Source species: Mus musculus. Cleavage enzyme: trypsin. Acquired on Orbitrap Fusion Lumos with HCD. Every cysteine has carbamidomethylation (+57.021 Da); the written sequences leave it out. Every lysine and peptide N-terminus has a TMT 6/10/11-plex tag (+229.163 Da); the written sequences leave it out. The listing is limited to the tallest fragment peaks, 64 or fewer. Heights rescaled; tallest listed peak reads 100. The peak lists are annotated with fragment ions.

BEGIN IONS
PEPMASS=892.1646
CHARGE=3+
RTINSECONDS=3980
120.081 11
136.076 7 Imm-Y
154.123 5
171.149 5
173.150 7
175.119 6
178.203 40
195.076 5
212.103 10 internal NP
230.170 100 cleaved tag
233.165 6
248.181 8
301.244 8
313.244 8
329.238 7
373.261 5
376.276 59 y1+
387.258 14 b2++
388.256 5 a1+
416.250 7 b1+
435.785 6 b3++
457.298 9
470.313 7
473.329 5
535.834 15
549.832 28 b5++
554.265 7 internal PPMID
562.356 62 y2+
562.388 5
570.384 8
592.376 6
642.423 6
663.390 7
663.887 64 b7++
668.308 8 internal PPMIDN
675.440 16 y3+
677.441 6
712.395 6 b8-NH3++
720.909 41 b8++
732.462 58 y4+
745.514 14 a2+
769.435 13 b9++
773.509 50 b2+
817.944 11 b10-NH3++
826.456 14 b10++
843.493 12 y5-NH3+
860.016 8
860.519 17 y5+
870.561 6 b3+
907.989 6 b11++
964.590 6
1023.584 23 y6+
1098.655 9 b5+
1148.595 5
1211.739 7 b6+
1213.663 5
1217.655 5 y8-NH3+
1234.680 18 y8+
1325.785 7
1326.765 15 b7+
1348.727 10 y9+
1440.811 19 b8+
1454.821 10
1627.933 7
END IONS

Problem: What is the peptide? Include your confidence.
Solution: WKPPMIDNPNYQGIWK - high, 99%

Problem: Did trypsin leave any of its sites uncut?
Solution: None were missed.

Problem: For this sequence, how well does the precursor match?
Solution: The expected m/z is 892.1643, making the error +0.4 ppm.